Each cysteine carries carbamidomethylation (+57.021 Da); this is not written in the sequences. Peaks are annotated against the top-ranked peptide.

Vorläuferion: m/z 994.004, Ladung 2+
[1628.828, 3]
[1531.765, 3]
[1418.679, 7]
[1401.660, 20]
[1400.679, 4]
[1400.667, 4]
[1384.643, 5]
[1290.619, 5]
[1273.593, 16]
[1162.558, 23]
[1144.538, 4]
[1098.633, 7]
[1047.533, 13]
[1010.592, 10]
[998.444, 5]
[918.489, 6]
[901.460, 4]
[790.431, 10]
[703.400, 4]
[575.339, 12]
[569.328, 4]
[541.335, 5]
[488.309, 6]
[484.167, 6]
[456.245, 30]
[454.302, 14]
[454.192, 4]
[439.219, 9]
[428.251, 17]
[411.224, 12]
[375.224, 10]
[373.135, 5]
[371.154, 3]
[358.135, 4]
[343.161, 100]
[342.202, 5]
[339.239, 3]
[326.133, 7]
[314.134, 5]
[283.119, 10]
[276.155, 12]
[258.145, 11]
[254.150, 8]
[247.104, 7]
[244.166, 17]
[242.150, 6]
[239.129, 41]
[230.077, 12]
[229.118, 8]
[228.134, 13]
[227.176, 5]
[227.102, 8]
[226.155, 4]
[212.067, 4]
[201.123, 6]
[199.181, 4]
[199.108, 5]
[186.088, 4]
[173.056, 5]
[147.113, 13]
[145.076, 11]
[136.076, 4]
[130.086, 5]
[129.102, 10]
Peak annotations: y1+ +K 147.113 | y2+ +E 276.155 | y3+ +V 375.224 | y4+ +L 488.309 | y5+ +S 575.339 | y6+ +Q 703.400 | y7+ +S 790.431 | y8+ +Q 918.489 | y9+ +E 1047.533 | y10+ +N(+0.98) 1162.558 | y11+ +Q 1290.619 | y12+ +Q 1418.679 | y13+ +I 1531.765 | b2+ +LN 228.134 | b3+ +D 343.161 | b4+ +L 456.245 | b5+ +I 569.328 | y1-H2O+ 129.102 | y1-NH3+ 130.086 | y2-H2O+ 258.145 | y8-NH3+ 901.460 | y10-H2O+ 1144.538 | y11-NH3+ 1273.593 | y12-H2O+ 1400.667 | y12-NH3+ 1401.660 | b3-NH3+ 326.133 | b4-NH3+ 439.219 | a4+ 428.251 | a5+ 541.335 | int(LI-CO) 199.181 | int(SL) 201.123 | int(LI) 227.176 | int(DL) 229.118 | int(ND) 230.077 | int(IQ) 242.150 | int(DLI) 342.202 | int(QN(+0.98)E) 373.135
Sequence: LNDLIQQN(+0.98)EQSQSLVEK
Conf.: almost certain
Chemical formula: C83H139N23O33 | Calculated monoisotopic mass: 1985.9906 Da | Explained intensity: 67% | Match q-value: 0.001 | Measured neutral mass: 1985.993 Da | Residues whose order the peaks leave open: L1-N2

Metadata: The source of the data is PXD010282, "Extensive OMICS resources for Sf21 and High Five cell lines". Species in the dataset: Spodoptera frugiperda and Trichoplusia ni. Proteins were digested with trypsin. Fragment peaks have been charge-reduced to 1+ wherever their charge could be determined.